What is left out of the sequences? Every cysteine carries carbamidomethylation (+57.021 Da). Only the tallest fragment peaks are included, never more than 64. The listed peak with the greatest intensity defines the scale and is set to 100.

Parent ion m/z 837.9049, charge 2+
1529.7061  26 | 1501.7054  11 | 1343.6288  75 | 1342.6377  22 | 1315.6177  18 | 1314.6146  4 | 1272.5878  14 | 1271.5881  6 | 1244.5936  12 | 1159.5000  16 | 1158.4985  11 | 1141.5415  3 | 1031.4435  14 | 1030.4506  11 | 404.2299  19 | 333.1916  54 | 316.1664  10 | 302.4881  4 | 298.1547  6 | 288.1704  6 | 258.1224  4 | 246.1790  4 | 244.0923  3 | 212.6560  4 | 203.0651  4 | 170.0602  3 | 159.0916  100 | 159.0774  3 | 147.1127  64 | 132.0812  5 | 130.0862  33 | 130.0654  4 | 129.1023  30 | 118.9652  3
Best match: SDENLAREDQLAWK - probable
Modified residues: none; Chemical formula: C71H111N21O26; Monoisotopic mass: 1673.8009 Da; Bond coverage: 6 of 13; Precursor neutral mass: 1673.795 Da; Order not shown by the fragments: S1-D2, E3-D9
Peak assignments: 129.1023 -> y1-H2O, 130.0862 -> y1-NH3, 147.1127 -> y1, 159.0916 -> immonium W, 203.0651 -> b2, 244.0923 -> internal-EN, 258.1224 -> internal-AW, 316.1664 -> y2-NH3, 333.1916 -> y2, 404.2299 -> y3, 1030.4506 -> b9, 1158.4985 -> b10, 1159.5000 -> b10 M+1, 1271.5881 -> b11, 1342.6377 -> b12

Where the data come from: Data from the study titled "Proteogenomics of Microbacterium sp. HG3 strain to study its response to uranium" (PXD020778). Sample species: Microbacterium sp. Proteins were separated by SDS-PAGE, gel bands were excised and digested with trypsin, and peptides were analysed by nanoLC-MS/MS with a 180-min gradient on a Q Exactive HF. Experimental condition: strain: HG3. Enzyme used for proteolysis: trypsin. Instrument of acquisition: Q Exactive HF.